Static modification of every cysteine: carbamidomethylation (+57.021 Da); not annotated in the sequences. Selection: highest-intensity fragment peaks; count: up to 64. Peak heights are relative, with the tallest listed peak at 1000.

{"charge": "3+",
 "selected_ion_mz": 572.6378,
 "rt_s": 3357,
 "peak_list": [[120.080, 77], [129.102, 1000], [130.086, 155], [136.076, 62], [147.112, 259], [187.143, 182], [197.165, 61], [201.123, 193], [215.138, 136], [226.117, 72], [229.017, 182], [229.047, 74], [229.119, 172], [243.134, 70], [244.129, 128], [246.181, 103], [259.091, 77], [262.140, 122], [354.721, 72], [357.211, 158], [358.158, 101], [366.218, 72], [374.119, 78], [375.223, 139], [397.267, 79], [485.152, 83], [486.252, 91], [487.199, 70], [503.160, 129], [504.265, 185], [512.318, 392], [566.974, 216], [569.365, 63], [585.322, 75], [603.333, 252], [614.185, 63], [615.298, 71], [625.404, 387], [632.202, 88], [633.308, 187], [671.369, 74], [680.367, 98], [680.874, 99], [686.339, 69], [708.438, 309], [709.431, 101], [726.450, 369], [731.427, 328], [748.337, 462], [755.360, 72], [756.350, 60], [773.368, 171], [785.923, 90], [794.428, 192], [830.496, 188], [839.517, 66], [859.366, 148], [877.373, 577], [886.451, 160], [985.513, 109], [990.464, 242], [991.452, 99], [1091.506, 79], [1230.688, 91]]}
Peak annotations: {"y1 +K": 147.11, "y2 +V": 246.18, "y3 +E": 375.22, "y4 +E": 504.27, "y5 +E": 633.31, "y6 +D": 748.34, "y7 +E": 877.37, "y8 +L": 990.46, "y9 +T": 1091.51, "b5": 512.32, "b6 +L": 625.40, "b7 +T": 726.45, "y1-18": 129.10, "y1-17": 130.09, "y3-18": 357.21, "y4-18": 486.25, "y5-18": 615.30, "y7-18": 859.37, "b2-18^2": 120.08, "b7-18": 708.44, "b7-18^2": 354.72, "int(LT-28)": 187.14, "int(EV-28)": 201.12, "int(LT)": 215.14, "int(EV)": 229.12, "int(LE)": 243.13, "int(EE)": 259.09, "int(LED)": 358.16, "int(EDE)": 374.12, "int(LEDE)": 487.20, "int(EDEE)": 503.16}
Candidates:
  KQLAALTLEDEEEVK (prob. 0.99)
Modified residues: none
Molecular formula: C74H126N18O28
Precursor error: -4.3 ppm
Share of listed intensity explained: 64%
Cleavages seen: 10 of 14
Protein: 1-phosphatidylinositol 4,5-bisphosphate phosphodiesterase beta-1 (PLCB1, Q9NQ66)
Position in protein: 825-839
Organism: Homo sapiens
Measured neutral mass: 1714.892 Da
Residues the ladder does not order: K1-A5
Probably mixed in: KDIEEASLVKVELDK (3+, m/z 572.65): b2 244.13, y2 262.14, y5 603.33, b6 686.34, y6 731.43, b7 773.37, y7 830.50, b8 886.45, b9 985.51, y11 1230.69

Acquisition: Taxon: Homo sapiens. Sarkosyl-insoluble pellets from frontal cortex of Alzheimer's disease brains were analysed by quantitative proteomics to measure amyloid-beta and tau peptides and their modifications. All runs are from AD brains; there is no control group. Experimental condition: material: frontal cortex; clinical group: Alzheimer's disease. Proteolysis: Lys-N. Instrument used: Orbitrap Eclipse. Fragmentation used: HCD.